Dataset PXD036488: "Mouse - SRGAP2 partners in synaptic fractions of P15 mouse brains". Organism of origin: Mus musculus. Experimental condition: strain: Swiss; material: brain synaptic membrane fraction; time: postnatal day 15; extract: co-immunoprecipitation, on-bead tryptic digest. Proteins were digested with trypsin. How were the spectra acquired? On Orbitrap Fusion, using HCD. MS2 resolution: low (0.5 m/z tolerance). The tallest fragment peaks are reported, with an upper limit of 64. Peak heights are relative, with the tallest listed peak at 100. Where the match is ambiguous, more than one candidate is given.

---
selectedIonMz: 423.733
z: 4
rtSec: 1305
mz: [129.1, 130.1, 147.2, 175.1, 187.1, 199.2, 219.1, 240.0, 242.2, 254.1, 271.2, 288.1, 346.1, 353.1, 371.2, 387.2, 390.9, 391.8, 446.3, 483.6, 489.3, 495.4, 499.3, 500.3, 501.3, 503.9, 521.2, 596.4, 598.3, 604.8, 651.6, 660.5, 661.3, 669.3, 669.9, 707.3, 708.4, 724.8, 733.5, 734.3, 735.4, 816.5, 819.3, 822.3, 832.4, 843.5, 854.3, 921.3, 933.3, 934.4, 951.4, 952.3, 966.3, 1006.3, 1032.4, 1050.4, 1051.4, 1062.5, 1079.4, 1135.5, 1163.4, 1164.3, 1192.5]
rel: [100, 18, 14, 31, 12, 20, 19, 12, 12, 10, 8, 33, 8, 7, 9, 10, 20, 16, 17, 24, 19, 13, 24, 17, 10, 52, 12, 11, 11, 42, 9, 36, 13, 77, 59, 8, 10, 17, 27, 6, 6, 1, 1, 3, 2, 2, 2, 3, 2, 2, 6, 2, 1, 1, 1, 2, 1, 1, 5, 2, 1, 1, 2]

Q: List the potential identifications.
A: ILKESDDRFSNVIR - 99%

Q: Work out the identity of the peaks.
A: [(175.1, "y1"), (199.2, "a2"), (271.2, "y2-NH3"), (288.1, "y2"), (387.2, "y3"), (446.3, "y7 2+"), (489.3, "y12 3+"), (503.9, "y8 2+"), (596.4, "b10 2+"), (604.8, "y10 2+"), (660.5, "y11-H2O 2+"), (669.3, "y11 2+"), (733.5, "y12 2+"), (735.4, "y6")]

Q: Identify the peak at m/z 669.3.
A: m/z 669.3 = y11 2+; the last 11 residues (ESDDRFSNVIR), charge 2+.

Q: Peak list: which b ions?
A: b10.

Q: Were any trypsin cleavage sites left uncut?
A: Uncut after K3 and R8; total 2.